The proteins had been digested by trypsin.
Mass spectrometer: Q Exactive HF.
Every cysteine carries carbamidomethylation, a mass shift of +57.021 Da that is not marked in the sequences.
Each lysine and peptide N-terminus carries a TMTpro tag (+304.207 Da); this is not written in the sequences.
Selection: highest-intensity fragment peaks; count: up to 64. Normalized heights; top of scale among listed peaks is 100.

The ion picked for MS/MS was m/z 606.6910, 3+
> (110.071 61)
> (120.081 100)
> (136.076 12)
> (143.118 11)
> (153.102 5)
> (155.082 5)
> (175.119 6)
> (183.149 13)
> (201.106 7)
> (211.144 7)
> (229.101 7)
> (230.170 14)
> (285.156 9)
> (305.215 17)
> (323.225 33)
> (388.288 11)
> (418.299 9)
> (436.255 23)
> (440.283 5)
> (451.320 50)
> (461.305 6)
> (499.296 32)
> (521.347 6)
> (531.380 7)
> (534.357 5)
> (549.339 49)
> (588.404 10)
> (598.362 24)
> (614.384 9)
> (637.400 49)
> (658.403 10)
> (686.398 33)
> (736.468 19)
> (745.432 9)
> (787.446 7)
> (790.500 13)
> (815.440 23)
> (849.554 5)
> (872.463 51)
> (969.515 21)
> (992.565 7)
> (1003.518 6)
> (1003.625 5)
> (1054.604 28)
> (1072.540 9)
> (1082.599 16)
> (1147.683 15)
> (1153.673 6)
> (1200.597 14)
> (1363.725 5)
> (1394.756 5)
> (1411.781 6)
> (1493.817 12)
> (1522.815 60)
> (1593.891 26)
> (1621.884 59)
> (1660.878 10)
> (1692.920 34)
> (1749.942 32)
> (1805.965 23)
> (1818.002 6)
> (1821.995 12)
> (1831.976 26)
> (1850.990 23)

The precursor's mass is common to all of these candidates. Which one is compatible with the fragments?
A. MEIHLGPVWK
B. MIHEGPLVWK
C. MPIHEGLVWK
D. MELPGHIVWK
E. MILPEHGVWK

B.

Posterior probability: 0.99
Interpreted peaks: 110.071 = Imm-H, 305.215 = cleaved tag, 436.255 = b1, 451.320 = y1, 521.347 = a2, 549.339 = b2, 637.400 = y2, 658.403 = a3, 686.398 = b3, 736.468 = y3, 787.446 = a4, 815.440 = b4, 849.554 = y4, 872.463 = b5, 969.515 = b6, 1003.625 = y6, 1054.604 = a7, 1082.599 = b7